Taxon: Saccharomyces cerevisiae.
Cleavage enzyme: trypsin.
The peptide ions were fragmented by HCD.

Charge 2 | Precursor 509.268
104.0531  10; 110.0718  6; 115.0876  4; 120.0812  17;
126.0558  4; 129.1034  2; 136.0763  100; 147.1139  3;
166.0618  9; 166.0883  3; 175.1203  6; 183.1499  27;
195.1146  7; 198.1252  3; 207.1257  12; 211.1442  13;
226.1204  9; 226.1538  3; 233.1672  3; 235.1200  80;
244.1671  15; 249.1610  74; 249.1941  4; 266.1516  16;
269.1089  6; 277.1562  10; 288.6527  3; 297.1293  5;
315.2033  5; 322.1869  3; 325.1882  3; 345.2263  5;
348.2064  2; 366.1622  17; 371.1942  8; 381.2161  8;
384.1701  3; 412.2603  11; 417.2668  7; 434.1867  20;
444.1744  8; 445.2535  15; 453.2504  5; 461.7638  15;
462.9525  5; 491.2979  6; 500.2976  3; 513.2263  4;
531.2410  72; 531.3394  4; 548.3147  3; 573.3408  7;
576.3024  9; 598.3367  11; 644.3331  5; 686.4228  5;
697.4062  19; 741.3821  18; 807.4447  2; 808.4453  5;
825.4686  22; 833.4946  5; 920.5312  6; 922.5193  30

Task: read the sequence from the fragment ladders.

The uncharged mass of the precursor at m/z 509.268 (2+) is 1016.521 Da.

y series, C-terminal residue first, counted from water plus a proton (19.018):
y1 166.0883: +147.0705 = F
y2 297.1293: +131.0410 = M
y3 434.1867: +137.0574 = H
y4 531.2410: +97.0543 = P
y5 644.3331: +113.0921 = L/I
y6 741.3821: +97.0490 = P
Taking the last y ion from MH+ leaves 276.15 = a gap consistent with L/I + Y

These steps get as far as [gap 276.15]PLPHMF, leaving the gaps open. I and L are not distinguished.

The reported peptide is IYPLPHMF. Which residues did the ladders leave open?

IY accounts for the 276.15 gap (calc. 276.147).
The peptide's calculated mass is 1016.515 Da.

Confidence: 99%
Annotated peaks: 166.09 [y1]; 297.13 [y2]; 434.19 [y3]; 531.24 [y4]; 644.33 [y5]; 741.38 [y6]; 371.19 [y6^2]; 277.16 [b2]; 249.16 [a2]; 183.15 [int PL-CO]; 207.13 [int PH-CO]; 211.14 [int PL]; 235.12 [int PH]; 269.11 [int HM]; 348.21 [int LPH]; 366.16 [int PHM]; 576.30 [int PLPHM]; 104.05 [imm(M)]; 110.07 [imm(H)]; 120.08 [imm(F)]; 136.08 [imm(Y)]